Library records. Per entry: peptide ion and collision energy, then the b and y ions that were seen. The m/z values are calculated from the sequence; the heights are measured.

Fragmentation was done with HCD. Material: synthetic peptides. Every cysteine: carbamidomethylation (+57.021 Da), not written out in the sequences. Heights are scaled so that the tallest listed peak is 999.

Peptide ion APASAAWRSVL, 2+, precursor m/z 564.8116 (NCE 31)
132.102(74) y1
169.097(542) b2
240.134(142) b3
327.166(163) b4
398.203(89) b5
474.303(84) y4
529.293(375) y10²⁺
660.383(299) y5
731.420(440) y6
802.457(408) y7
889.489(931) y8
960.526(999) y9
1057.579(74) y10

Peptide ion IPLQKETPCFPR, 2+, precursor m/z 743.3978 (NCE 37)
175.119(166) y1
211.144(683) b2
272.172(200) y2
324.228(84) b3
419.240(93) y3
452.287(72) b4
517.758(73) y8²⁺
579.271(51) y4
580.382(19) b5
581.787(35) y9²⁺
638.329(68) y10²⁺
676.324(831) y5
686.856(218) y11²⁺
709.424(21) b6
777.371(673) y6
810.472(24) b7
906.414(999) y7
1034.509(903) y8
1162.567(499) y9
1275.651(358) y10
1372.704(65) y11

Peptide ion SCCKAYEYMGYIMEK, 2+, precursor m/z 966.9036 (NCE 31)
147.113(323) y1
248.070(433) b2
276.155(347) y2
407.196(827) y3
408.101(374) b3
520.280(591) y4
536.196(147) b4
607.233(920) b5
625.736(324) b10²⁺
707.267(395) b11²⁺
740.365(418) y6
763.357(177) y12²⁺
770.296(407) b6
843.372(425) y13²⁺
871.405(397) y7
1034.469(719) y8
1163.511(491) y9
1250.464(175) b10
1326.574(999) y10
1397.612(957) y11
1413.527(290) b11
1525.707(150) y12

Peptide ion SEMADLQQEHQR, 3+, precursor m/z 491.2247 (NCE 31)
175.119(258) y1
217.082(999) b2
303.178(295) y2
348.122(54) b3
413.202(98) y6²⁺
440.236(372) y3
469.744(409) y7²⁺
527.257(444) y8²⁺
562.776(625) y9²⁺
569.279(432) y4
628.296(641) y10²⁺
697.338(739) y5
825.396(538) y6
938.480(135) y7
1053.507(310) y8
1124.544(94) y9

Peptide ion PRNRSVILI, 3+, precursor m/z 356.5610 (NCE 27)
132.102(305) y1
245.186(35) y2
254.161(6) b2
262.656(24) b4²⁺
306.172(97) b5²⁺
355.706(381) b6²⁺
412.248(999) b7²⁺
468.791(526) b8²⁺
710.406(31) b6
823.490(70) b7

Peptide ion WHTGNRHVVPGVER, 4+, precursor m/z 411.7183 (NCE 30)
175.119(168) y1
279.156(652) y5²⁺
297.144(48) b7³⁺
304.162(76) y2
324.146(242) b2
330.167(11) b8³⁺
376.683(25) b6²⁺
403.230(96) y3
445.212(574) b7²⁺
460.251(572) y4
494.747(257) b8²⁺
544.281(83) b9²⁺
557.304(999) y5
660.860(13) y12²⁺
752.359(50) b6
889.418(89) b7

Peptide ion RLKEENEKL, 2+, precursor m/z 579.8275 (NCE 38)
260.197(467) y2
270.192(235) b2
398.287(193) b3
450.233(266) b7²⁺
656.373(324) b5
770.416(705) b6
899.458(999) b7

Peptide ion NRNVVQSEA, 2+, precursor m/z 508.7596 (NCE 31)
219.098(34) y2
242.635(45) b4²⁺
271.151(38) b2
292.169(63) b5²⁺
306.130(83) y3
385.194(97) b3
399.714(55) b7²⁺
434.188(33) y4
484.263(597) b4
583.331(999) b5
711.390(738) b6
798.422(280) b7

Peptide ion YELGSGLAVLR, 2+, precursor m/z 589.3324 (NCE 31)
175.119(79) y1
288.203(60) y2
293.113(812) b2
358.227(4) y7²⁺
387.271(48) y3
406.197(45) b3
443.279(10) y9²⁺
458.309(138) y4
463.219(16) b4
550.251(8) b5
571.393(57) y5
628.414(192) y6
715.446(235) y7
772.468(822) y8
885.552(999) y9
1014.594(107) y10

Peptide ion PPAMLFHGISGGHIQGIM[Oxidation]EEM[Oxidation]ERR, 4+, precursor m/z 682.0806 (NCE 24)
166.114(309) y2²⁺
175.119(116) y1
195.113(83) b2
397.705(464) b7²⁺
426.215(806) b8²⁺
482.757(369) b9²⁺
510.274(87) b5
520.913(83) y12³⁺
526.273(138) b10²⁺
554.784(137) b11²⁺
558.928(90) y14³⁺
583.295(182) b12²⁺
587.938(101) y15³⁺
607.298(209) y4
620.980(96) b18³⁺
644.640(259) y17³⁺
651.824(241) b13²⁺
655.795(228) y10²⁺
657.343(351) b6
663.994(132) b19³⁺
690.327(297) y18³⁺
708.366(174) b14²⁺
712.337(184) y11²⁺
739.349(192) y19³⁺
772.396(131) b15²⁺
777.044(101) y20³⁺
794.402(146) b7
809.377(170) y13²⁺
820.724(164) y21³⁺
837.888(301) y14²⁺
844.403(289) y22³⁺
851.423(216) b8
876.754(909) y23³⁺
881.404(999) y15²⁺
930.966(197) b18²⁺
966.457(521) y17²⁺
1198.048(128) b22²⁺

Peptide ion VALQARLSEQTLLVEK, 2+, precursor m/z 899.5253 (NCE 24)
147.113(674) y1
171.113(251) b2
276.155(770) y2
375.224(538) y3
488.308(369) y4
599.333(737) b11²⁺
655.875(853) b12²⁺
712.417(707) b13²⁺
761.951(304) b14²⁺
826.473(220) b15²⁺
1310.743(547) b12
1423.827(803) b13
1522.895(999) b14
1651.938(501) b15

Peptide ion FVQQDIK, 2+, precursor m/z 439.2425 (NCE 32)
147.113(434) y1
247.144(283) b2
260.197(681) y2
316.174(18) y5²⁺
365.708(31) y6²⁺
375.224(227) y3
503.282(287) y4
618.288(27) b5
631.341(999) y5
730.409(491) y6

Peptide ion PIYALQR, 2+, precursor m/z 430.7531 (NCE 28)
175.119(306) y1
211.144(386) b2
374.207(81) b3
487.299(211) y4
650.362(999) y5
763.446(338) y6

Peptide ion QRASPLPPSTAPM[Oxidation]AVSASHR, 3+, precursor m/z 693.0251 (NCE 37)
175.119(110) y1
222.122(6) b4²⁺
270.648(54) b5²⁺
285.167(8) b2
312.178(20) y2
327.190(32) b6²⁺
356.204(8) b3
375.716(101) b7²⁺
399.210(39) y3
424.243(26) b8²⁺
437.714(25) y8²⁺
443.236(79) b4
470.247(59) y4
486.240(196) y9²⁺
557.279(219) y5
653.373(999) b6
656.347(111) y6
664.325(10) y13²⁺
712.851(35) y14²⁺
727.385(219) y7
874.420(51) y8
934.510(12) b9
971.473(181) y9
1035.558(56) b10
1042.510(22) y10
1106.595(105) b11
1230.590(7) y12
1327.642(29) y13